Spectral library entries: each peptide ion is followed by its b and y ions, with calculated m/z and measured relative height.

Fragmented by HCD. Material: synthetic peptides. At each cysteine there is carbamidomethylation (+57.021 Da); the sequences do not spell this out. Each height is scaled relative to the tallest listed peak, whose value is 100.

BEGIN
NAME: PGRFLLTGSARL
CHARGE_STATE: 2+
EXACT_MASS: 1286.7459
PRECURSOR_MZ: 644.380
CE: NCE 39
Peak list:
(132.1019,26) y1+
(155.0815,50) b2+
(288.2030,13) y2+
(311.1826,98) b3+
(359.2401,10) y3+
(421.7478,5) b8++
(446.2722,6) y4+
(458.2510,18) b4+
(465.2638,6) b9++
(503.2936,44) y5+
(567.3431,19) y10++
(571.3351,44) b5+
(578.8329,11) b11++
(604.3413,100) y6+
(684.4191,29) b6+
(717.4254,85) y7+
(785.4669,6) b7+
(830.5094,39) y8+
(842.4883,11) b8+
(929.5203,15) b9+
(977.5778,26) y9+
(1000.5574,18) b10+
END

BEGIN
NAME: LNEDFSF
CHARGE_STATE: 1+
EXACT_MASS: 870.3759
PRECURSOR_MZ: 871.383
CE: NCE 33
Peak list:
(166.0863,10) y1+
(228.1343,100) b2+
(253.1183,31) y2+
(357.1768,34) b3+
(400.1867,8) y3+
(472.2038,51) b4+
(619.2722,12) b5+
(706.3043,5) b6+
END

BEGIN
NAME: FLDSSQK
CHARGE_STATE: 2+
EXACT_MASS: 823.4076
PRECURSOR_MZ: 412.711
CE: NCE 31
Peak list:
(147.1128,15) y1+
(261.1598,10) b2+
(275.1714,8) y2+
(339.1768,3) y6++
(362.2034,12) y3+
(376.1867,3) b3+
(449.2354,31) y4+
(564.2624,100) y5+
(677.3464,44) y6+
END

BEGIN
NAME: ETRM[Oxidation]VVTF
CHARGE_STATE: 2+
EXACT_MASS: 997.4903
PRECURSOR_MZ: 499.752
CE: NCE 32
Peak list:
(166.0863,100) y1+
(267.1339,74) y2+
(267.6207,4) b4++
(317.1549,10) b5++
(387.1987,2) b3+
(417.2129,8) b7++
(534.2341,15) b4+
(633.3025,53) b5+
(732.3709,57) b6+
(833.4186,23) b7+
END

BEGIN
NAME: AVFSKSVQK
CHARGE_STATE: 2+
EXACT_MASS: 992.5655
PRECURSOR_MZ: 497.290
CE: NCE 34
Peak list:
(147.1128,37) y1+
(171.1128,40) b2+
(275.1714,13) y2+
(295.1870,2) y5++
(318.1812,5) b3+
(338.7030,5) y6++
(374.2398,11) y3+
(405.2133,4) b4+
(412.2372,63) y7++
(424.2372,2) b8++
(461.2718,30) y4+
(461.7715,13) y8++
(533.3082,2) b5+
(589.3668,24) y5+
(620.3402,4) b6+
(676.3988,68) y6+
(823.4672,100) y7+
(847.4672,5) b8+
(922.5356,3) y8+
END

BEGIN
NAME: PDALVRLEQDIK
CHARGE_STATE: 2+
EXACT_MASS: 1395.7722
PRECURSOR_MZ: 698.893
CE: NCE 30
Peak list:
(147.1128,39) y1+
(213.0870,9) b2+
(260.1969,72) y2+
(284.1241,13) b3+
(375.2238,6) y3+
(397.2082,6) b4+
(503.2824,6) y4+
(511.7851,2) b9++
(569.2986,55) b10++
(592.8535,51) y10++
(625.8406,2) b11++
(632.3250,1) y5+
(650.3670,5) y11++
(652.3777,5) b6+
(894.5043,13) b8+
(901.5101,4) y7+
(1000.5786,4) y8+
(1022.5629,7) b9+
(1137.5898,100) b10+
(1184.6997,4) y10+
(1250.6740,19) b11+
(1299.7267,2) y11+
END